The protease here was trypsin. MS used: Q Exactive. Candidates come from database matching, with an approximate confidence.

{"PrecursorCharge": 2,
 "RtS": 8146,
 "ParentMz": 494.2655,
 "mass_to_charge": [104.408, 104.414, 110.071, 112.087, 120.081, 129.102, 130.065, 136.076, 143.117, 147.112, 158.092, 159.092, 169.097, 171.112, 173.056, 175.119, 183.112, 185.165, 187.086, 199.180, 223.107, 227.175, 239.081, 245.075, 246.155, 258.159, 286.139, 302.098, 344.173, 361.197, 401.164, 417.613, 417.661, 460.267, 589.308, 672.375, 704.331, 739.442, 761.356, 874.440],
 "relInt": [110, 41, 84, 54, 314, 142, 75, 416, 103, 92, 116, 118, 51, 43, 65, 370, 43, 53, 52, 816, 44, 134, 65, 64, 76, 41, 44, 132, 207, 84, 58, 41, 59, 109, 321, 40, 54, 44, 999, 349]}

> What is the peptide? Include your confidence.
ILGDEVWR (near certain, 99%)

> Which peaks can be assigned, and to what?
112.087 (immonium R-NH3) | 143.117 (int(LG-CO)) | 158.092 (y1-NH3) | 159.092 (immonium W) | 171.112 (int(LG)) | 173.056 (int(GD)) | 175.119 (y1) | 199.180 (a2) | 227.175 (b2) | 245.075 (int(DE)) | 286.139 (int(LGD)) | 302.098 (int(GDE)) | 344.173 (y2-NH3) | 361.197 (y2) | 401.164 (int(GDEV)) | 460.267 (y3) | 589.308 (y4) | 704.331 (y5) | 761.356 (y6) | 874.440 (y7)

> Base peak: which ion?
Assignment for m/z 761.356: y6, i.e. the last 6 residues (GDEVWR), charge 1+.